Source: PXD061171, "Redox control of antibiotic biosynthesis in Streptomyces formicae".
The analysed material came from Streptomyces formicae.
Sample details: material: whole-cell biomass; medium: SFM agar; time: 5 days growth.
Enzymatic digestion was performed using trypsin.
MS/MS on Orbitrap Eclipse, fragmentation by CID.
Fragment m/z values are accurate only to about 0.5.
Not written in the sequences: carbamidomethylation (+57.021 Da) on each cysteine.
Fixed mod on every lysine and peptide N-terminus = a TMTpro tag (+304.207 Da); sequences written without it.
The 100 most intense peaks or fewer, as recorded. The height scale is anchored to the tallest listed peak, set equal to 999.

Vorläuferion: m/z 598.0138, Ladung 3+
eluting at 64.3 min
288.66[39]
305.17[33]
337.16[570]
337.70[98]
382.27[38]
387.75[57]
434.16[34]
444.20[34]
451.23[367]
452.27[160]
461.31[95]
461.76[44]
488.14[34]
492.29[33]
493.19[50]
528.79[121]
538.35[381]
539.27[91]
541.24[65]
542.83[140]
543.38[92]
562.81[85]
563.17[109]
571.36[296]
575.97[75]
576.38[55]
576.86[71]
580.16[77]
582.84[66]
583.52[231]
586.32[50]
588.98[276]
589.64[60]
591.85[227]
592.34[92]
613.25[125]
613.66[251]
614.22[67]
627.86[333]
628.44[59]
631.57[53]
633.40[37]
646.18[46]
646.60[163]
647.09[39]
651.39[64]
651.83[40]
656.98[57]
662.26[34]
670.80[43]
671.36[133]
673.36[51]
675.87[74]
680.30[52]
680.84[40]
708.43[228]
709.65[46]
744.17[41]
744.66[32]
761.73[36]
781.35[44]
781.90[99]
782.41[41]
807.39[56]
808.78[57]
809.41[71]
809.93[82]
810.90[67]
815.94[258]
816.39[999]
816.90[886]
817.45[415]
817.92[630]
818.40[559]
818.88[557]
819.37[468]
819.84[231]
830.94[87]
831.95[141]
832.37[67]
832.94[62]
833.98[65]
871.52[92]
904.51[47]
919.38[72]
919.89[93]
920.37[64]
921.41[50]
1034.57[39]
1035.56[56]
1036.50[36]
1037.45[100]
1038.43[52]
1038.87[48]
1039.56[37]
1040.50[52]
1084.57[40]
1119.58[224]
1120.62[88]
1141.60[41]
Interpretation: RPDTFYGLSK
Confidence in the match: 0.99
Formula: C70[13C]14H132N16[15N]4O22; Error: +1.1 ppm; Explained intensity: 25%; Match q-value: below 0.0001; From protein: UDP-glucose 4-epimerase (KY5_1806, A0A291Q5W0); Order taken from the database: R1-D3, T4-F5
Annotated peaks: 337.16 b3(2+), 451.23 y1, 461.31 b1 or b5(2+), 538.35 y2, 539.27 y2 iso1, 542.83 b6(2+), 571.36 b7(2+), 592.34 precursor-18(3+), 627.86 b8(2+), 633.40 y3-18, 651.39 y3, 671.36 b9(2+), 673.36 b3, 708.43 y4, 871.52 y5, 1084.57 b6, 1119.58 y7, 1120.62 y7 iso1, 1141.60 b7